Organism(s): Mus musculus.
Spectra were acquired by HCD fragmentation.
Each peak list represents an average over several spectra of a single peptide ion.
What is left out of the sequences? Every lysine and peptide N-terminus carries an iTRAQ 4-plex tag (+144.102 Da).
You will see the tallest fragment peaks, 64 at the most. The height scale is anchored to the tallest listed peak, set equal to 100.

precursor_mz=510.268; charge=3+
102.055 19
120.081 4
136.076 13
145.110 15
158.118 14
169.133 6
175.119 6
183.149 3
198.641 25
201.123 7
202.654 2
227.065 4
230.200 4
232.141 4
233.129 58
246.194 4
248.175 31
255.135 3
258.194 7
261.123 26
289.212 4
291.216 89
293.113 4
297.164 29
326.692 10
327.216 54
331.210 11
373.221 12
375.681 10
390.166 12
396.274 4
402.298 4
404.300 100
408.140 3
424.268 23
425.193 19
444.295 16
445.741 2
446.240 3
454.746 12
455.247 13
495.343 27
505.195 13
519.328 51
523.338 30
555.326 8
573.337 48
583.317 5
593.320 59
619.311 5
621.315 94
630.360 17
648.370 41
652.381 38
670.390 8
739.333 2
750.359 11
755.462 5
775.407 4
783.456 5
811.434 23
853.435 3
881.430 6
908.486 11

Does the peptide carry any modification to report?
Yes, report phosphorylation on S2.

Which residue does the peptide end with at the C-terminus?
K, lysine.

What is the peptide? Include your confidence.
IS[Phospho]PVPYEDIK
Match confidence: firm, 99%

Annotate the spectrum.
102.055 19 imm E
120.081 4 ?
136.076 13 imm Y
145.110 15 cleaved tag
158.118 14 ?
169.133 6 ?
175.119 6 ?
183.149 3 ?
198.641 25 ?
201.123 7 ?
202.654 2 y2++
227.065 4 ?
230.200 4 a1
232.141 4 ?
233.129 58 int PY-CO
246.194 4 ?
248.175 31 ?
255.135 3 ?
258.194 7 b1
261.123 26 int PY
289.212 4 ?
291.216 89 y1
293.113 4 int YE
297.164 29 ?
326.692 10 ?
327.216 54 b2-H3PO4
331.210 11 ?
373.221 12 ?
375.681 10 ?
390.166 12 int PYE
396.274 4 ?
402.298 4 ?
404.300 100 y2
408.140 3 int YED
424.268 23 b3-H3PO4
425.193 19 b2
444.295 16 ?
445.741 2 y6-H2O++
446.240 3 ?
454.746 12 y6++
455.247 13 y6++ 13C
495.343 27 ?
505.195 13 int PYED
519.328 51 y3
523.338 30 b4-H3PO4
555.326 8 ?
573.337 48 ?
583.317 5 ?
593.320 59 a4
619.311 5 ?
621.315 94 b4
630.360 17 y4-H2O
648.370 41 y4
652.381 38 ?
670.390 8 ?
739.333 2 ?
750.359 11 ?
755.462 5 ?
775.407 4 ?
783.456 5 b6-H3PO4
811.434 23 y5
853.435 3 a6
881.430 6 b6
908.486 11 y6